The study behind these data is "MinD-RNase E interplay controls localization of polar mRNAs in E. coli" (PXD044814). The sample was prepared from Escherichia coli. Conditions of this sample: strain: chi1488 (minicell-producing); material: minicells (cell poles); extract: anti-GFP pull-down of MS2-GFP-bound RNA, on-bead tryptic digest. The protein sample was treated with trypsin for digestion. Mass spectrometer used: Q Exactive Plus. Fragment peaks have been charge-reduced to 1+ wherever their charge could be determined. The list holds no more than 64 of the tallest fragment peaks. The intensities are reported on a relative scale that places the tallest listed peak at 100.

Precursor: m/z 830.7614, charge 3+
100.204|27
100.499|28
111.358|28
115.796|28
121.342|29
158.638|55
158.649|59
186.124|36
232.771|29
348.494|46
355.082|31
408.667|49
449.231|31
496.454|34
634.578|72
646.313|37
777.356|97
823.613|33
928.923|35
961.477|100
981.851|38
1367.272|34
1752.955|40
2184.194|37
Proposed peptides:
* GKIIGIDLGTTNSC(cam)VAIMDGTTPR: uncertain
Measured neutral mass: 2489.262 Da
Annotation: 186.124 is b2; 646.313 is y6; 777.356 is y7; 961.477 is y9